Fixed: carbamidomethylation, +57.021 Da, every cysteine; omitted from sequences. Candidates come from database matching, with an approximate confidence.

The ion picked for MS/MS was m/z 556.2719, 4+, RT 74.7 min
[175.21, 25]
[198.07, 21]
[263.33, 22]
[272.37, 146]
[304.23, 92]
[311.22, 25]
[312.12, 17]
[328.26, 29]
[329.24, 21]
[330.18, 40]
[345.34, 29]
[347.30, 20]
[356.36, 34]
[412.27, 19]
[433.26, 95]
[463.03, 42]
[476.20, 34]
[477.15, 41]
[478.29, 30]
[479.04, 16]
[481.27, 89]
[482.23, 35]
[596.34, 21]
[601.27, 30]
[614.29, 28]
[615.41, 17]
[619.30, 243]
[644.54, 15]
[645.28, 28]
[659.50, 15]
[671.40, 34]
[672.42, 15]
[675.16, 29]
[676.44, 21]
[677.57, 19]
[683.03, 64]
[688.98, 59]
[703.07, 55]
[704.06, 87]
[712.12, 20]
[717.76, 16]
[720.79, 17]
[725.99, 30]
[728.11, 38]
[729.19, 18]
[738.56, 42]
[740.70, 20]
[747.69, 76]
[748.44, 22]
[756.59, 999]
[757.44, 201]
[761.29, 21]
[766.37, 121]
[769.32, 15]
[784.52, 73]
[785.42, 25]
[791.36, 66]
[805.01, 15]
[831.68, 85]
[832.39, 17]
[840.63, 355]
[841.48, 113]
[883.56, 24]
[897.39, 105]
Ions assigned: 175.21 y1, 345.34 y3, 272.37 y5(2+), 883.56 y9, 671.40 b7, 784.52 b8, 756.59 b15(2+), 840.63 b17(2+), 596.34 y6-18, 766.37 b8-18, 672.42 b7 iso1, 785.42 b8 iso1
Hits:
#1 ASSSNSHLGHVFDDGPAPTGLR - almost certain, 99%
Formula: C94H144N30O33; Calculated mass: 2221.0512 Da; Precursor mass error: +3.3 ppm; Explained intensity: 44%; Bonds covered: 7 of 21; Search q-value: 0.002; Protein's organism: Bdellovibrio bacteriovorus; Measured neutral mass: 2221.058 Da; Order not fixed by the main ion series: A1-H7, G9-D13, D14-G15, P16-A17, P18-T19, G20-L21

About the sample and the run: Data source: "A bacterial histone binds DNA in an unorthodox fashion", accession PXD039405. Recorded for this sample: organism: Bdellovibrio bacteriovorus; material: cells; extract: sucrose gradient top fraction (soluble cytosolic proteins); method: LTQ Orbitrap Velos, CID, 120 min stepped gradient. Proteins were digested with trypsin. These are CID spectra. Fragments were measured at unit resolution, so match them within 0.5 m/z.